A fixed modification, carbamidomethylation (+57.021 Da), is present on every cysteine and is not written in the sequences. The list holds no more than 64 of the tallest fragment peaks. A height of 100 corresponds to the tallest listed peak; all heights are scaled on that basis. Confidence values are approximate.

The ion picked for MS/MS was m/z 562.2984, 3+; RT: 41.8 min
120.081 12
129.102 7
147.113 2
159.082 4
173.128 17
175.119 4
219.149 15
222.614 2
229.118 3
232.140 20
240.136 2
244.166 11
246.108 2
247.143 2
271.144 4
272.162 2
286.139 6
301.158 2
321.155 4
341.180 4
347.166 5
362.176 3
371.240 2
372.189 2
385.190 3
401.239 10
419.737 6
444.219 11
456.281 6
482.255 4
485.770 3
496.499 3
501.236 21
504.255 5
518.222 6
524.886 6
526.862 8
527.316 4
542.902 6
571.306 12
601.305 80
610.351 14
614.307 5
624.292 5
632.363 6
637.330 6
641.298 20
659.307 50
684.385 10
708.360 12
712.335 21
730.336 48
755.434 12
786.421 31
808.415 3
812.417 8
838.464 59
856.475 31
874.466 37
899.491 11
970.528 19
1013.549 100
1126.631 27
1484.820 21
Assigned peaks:
  175.119 y1 +R
  232.140 y2 +G
  347.166 y3 +N[Deamidated]
  444.219 y4 +P
  222.614 y4(2+)
  501.236 y5 +G
  659.307 y7 +GT
  730.336 y8 +A
  229.118 b2 +DL
  456.281 b4 +KV
  571.306 b5 +D
  684.385 b6 +L
  755.434 b7 +A
  856.475 b8 +T
  641.298 y7-H2O
  321.155 y7-H2O(2+)
  712.335 y8-H2O
  838.464 b8-H2O
  419.737 b8-H2O(2+)
  272.162 internal ATV
Best candidate: DLKVDLATVAGTGPN[Deamidated]GR [secure]
Calculated mass: 1683.8792 Da
Explained intensity: 39%
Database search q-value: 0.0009
Protein: Dihydrolipoamide acetyltransferase component of pyruvate dehydrogenase complex (CHLRE_03g158900v5, A0A2K3DW88)
Species: Chlamydomonas reinhardtii
Neutral mass: 1683.873 Da

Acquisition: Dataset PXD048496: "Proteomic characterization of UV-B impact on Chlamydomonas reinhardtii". This one is from Chlamydomonas reinhardtii. Experimental condition: material: cells, membrane-enriched pellet; treatment: UV-B; time: 16 h; medium: High Salt Medium. Enzyme used for proteolysis: trypsin. Spectra from Q Exactive HF.